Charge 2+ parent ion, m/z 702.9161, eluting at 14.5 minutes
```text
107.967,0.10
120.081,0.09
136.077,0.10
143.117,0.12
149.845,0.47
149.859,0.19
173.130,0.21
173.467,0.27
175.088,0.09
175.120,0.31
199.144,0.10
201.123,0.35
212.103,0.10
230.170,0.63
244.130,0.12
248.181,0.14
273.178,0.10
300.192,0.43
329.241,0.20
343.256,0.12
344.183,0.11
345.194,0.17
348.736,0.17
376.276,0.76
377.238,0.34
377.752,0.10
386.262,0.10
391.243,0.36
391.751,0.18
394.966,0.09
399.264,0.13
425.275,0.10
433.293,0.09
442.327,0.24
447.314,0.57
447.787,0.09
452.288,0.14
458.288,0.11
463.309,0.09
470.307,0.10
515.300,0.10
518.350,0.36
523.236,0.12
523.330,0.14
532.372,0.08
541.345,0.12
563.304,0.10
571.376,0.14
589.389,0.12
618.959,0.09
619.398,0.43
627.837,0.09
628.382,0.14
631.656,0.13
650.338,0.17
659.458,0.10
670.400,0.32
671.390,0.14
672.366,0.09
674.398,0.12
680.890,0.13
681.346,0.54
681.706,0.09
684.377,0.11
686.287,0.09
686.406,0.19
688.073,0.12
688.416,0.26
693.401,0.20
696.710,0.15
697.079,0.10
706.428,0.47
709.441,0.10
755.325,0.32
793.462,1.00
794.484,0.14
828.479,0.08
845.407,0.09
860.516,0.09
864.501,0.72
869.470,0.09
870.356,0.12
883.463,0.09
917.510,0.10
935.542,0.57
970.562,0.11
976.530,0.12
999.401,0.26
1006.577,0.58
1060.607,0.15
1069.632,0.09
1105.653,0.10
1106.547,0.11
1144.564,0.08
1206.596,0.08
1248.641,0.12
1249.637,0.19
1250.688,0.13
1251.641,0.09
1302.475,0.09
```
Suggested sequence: SIVVAAASSTAAK(tmt) (firm)
PTMs: a TMT 6/10/11-plex tag on K13
Precursor error: -0.7 ppm
Share of listed intensity explained: 41%
Residues whose order the peaks leave open: S1-I2
Fragment matches: 376.28 is y1 +K(tmt) | 447.31 is y2 +A | 518.35 is y3 +A | 619.40 is y4 +T | 706.43 is y5 +S | 793.46 is y6 +S | 864.50 is y7 +A | 935.54 is y8 +A | 1006.58 is y9 +A | 1105.65 is y10 +V | 201.12 is b2 +SI | 300.19 is b3 +V | 399.26 is b4 +V | 688.42 is y5-H2O | 452.29 is b5-H2O | 523.33 is b6-H2O | 869.47 is b10-H2O | 173.13 is a2 | 244.13 is int TAA | 230.17 is intact tag

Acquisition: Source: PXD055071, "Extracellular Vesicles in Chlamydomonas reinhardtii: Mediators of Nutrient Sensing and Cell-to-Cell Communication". Sample source (organism): Chlamydomonas reinhardtii. The peptides come from proteins digested with trypsin. The instrument in this experiment was Orbitrap Fusion; ions were fragmented by HCD.